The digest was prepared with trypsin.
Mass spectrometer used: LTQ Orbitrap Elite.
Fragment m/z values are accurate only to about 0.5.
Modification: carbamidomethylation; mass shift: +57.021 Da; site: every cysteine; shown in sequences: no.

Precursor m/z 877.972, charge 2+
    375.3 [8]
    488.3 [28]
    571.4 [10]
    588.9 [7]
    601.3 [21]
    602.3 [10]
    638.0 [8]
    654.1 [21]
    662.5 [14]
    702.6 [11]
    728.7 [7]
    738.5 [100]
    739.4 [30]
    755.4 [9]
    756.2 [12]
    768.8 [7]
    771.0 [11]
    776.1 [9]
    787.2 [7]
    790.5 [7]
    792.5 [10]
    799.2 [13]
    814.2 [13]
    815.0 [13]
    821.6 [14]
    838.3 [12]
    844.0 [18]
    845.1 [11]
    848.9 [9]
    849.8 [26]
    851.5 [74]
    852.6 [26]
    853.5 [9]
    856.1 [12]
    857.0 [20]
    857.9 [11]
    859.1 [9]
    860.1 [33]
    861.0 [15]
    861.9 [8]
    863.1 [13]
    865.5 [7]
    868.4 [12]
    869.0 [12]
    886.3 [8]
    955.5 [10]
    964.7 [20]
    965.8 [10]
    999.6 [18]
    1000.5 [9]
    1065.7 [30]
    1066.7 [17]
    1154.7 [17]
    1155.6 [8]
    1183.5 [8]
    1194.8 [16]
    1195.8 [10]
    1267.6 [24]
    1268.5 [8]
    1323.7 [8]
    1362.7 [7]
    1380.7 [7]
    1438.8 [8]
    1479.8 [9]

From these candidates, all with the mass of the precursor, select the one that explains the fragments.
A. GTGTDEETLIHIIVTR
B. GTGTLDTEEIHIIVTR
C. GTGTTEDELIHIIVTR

Answer A: GTGTDEETLIHIIVTR. Totals of matched b and y ions: 18 for A, 13 for B and 15 for C.

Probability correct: 0.99
Peak identities:
ion	m/z
y6	738.5
y7	851.5
y9	1065.7
y6 iso1	739.4
y4	488.3
y7 iso1	852.6
b12	1267.6
y5	601.3
y8	964.7
y9 iso1	1066.7
b11	1154.7
y10	1194.8
y11²⁺	662.5
y14²⁺	799.2
precursor-H2O²⁺	869.0
y10 iso1	1195.8
y5 iso1	602.3
y8 iso1	965.8
b14	1479.8
y11	1323.7
b11 iso1	1155.6
b12 iso1	1268.5
y12	1438.8
b9-H2O	886.3
y3	375.3
y10-H2O²⁺	588.9
b13	1380.7
b13-H2O	1362.7